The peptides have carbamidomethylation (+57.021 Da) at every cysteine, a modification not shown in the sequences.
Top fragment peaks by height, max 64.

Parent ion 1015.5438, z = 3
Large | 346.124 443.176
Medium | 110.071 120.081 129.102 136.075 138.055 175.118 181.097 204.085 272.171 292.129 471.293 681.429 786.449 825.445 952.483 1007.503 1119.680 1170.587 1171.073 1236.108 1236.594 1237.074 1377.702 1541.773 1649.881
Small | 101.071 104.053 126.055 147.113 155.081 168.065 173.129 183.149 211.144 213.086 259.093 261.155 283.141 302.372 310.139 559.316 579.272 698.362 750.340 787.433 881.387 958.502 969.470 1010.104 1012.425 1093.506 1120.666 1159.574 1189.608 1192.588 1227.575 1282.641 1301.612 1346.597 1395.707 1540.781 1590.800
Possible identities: {"GPVYALHDVSDKIPMTNSPILDPLPNLK": "probable"}
PTMs: none; Elemental formula: C138H222N34O41S; Error: +1.4 ppm; Cleavages seen: 8 of 27; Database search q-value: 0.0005; Order not fixed by the main ion series: G1-P2, V3-V9, S10-K12, P14-S18, P19-D22, P23-L24, P25-L27
Peak annotations:
- 147.113: y1
- 471.293: y4
- 681.429: y6
- 1119.680: y10
- 1649.881: y15
- 825.445: y15++
- 155.081: b2
- 952.483: b9
- 1282.641: b12
- 1395.707: b13
- 698.362: b13++
- 129.102: y1-H2O
- 1377.702: b13-H2O
- 104.053: Imm-M
- 110.071: Imm-H
- 136.075: Imm-Y
- 1120.666: y10 isotope

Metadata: Species listed for the study: Mus musculus and Rattus norvegicus. Brain or neuron membrane fractions solubilized in CL-91, affinity-purified, run briefly on SDS-PAGE, lanes cut in two sections, in-gel trypsin digest; nanoLC C18, acetic acid/acetonitrile gradient, Orbitrap Elite (CID top10) or Q Exactive HF-X (HCD top25), positive mode. Sample details: material: brain membrane fraction; treatment: none (input membranes); method: Q Exactive HF-X, HCD top25. The sample was digested using trypsin. MS2 fragmentation method: HCD.